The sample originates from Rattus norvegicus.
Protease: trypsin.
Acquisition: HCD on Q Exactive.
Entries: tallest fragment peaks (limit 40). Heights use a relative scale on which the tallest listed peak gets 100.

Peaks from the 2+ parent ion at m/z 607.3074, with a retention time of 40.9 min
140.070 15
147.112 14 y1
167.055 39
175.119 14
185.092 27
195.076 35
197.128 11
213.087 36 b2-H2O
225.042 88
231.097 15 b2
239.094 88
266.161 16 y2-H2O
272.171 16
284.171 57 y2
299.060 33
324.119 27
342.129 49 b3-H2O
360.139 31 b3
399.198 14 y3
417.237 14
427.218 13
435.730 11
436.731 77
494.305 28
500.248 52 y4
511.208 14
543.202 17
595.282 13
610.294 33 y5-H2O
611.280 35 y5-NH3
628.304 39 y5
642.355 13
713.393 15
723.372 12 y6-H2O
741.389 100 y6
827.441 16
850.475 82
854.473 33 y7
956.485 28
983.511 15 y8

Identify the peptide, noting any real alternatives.
ETEILQTDHK (almost certain, 99%)

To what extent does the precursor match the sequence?
By calculation the m/z is 607.3066, which means an error of +1.3 ppm.

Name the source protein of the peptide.
Coiled coil domain containing 88A (Ccdc88a, A0ABK0LW68), residues 1260 to 1269.

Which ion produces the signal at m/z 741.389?
The annotation at m/z 741.389 is y6, which stands for the last 6 residues (LQTDHK), charge 1+.